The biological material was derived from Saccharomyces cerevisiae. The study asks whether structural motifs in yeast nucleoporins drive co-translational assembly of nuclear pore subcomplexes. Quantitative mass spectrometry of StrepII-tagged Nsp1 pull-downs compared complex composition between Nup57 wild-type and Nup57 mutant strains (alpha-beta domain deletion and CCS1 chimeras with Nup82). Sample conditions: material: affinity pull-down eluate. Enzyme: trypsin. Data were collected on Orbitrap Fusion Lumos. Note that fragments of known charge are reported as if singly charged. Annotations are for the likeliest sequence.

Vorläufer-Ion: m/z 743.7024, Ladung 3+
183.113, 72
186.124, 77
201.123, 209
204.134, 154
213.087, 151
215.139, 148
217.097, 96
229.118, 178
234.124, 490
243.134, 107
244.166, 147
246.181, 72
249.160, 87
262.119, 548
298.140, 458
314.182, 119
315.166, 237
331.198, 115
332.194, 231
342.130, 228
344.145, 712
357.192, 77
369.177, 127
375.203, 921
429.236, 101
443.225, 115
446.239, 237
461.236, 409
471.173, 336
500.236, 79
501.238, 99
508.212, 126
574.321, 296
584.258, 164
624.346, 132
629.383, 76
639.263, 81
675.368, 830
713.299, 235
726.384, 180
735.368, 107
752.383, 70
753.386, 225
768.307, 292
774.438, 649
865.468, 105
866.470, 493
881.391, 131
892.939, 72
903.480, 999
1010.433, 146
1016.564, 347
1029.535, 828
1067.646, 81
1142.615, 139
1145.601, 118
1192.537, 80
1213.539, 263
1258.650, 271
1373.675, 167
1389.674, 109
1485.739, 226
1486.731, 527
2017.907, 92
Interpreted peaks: 204.134 = y2 | 332.194 = y3 | 461.236 = y4 | 574.321 = y5 | 675.368 = y6 | 774.438 = y7 | 903.480 = y8 | 1016.564 = y9 | 1145.601 = y10 | 1389.674 = y12 | 1486.731 = y13 | 262.119 = b2 | 375.203 = b3 | 446.239 = b4 | 1213.539 = b11 | 186.124 = y2-H2O | 314.182 = y3-H2O | 315.166 = y3-NH3 | 443.225 = y4-H2O | 357.192 = b3-H2O | 234.124 = a2 | 183.113 = internal-VT-H2O | 201.123 = internal-VT | 213.087 = internal-PD | 215.139 = internal-TI | 229.118 = internal-EV | 243.134 = internal-EI | 298.140 = internal-PAE | 342.130 = internal-EPD | 369.177 = internal-APAE | 471.173 = internal-EPDE | 584.258 = internal-PDEEI | 639.263 = internal-PAEPDE | 713.299 = internal-PDEEIE
Proposed peptide: NFLAPAEPDEEIEVTIEQGK
Posterior probability: 99%
Also possible: none
Precursor error: +0.2 ppm
Share of listed intensity explained: 65%
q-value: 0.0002
Protein match: Pyruvate carboxylase 2 (PYC2, P32327)
Residues: 1028-1047
Organism: Saccharomyces cerevisiae
Neutral mass: 2228.085 Da
Order not shown by the fragments: N1-F2, P5-E7, D9-E10, G19-K20